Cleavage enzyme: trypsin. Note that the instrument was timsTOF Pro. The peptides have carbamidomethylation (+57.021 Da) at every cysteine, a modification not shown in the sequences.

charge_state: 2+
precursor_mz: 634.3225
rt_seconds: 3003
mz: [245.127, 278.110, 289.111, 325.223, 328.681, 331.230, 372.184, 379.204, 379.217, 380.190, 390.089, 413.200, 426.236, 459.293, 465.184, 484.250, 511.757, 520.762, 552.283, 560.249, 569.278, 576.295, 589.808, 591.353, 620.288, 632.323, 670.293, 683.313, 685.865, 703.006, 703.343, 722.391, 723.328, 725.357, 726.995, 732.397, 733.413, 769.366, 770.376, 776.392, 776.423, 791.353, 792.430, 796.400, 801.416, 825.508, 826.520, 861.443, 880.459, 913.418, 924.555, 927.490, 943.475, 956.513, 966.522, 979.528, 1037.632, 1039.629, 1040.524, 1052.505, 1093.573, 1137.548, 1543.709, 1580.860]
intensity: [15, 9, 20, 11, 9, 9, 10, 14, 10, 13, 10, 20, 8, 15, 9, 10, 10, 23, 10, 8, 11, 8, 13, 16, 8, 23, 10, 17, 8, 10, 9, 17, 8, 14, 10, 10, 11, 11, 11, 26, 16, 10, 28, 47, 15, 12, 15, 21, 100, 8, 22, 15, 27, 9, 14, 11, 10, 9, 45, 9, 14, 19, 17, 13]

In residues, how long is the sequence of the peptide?
Number of residues: 12.

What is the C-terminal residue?
Lysine, written K.

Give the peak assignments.
379.204	y3 +MTK
591.353	y5 +LV
722.391	y6 +M
880.459	y8 +SA
979.528	y9 +V
1093.573	y10 +N
289.111	b3 +SSN
776.392	y7-17
372.184	int. NVSA

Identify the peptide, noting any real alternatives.
SSNVSAMLVMTK
Confidence: 0.99
Other possibilities: -

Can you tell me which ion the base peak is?
Assignment for m/z 880.459: y8, i.e. the last 8 residues (SAMLVMTK), charge 1+.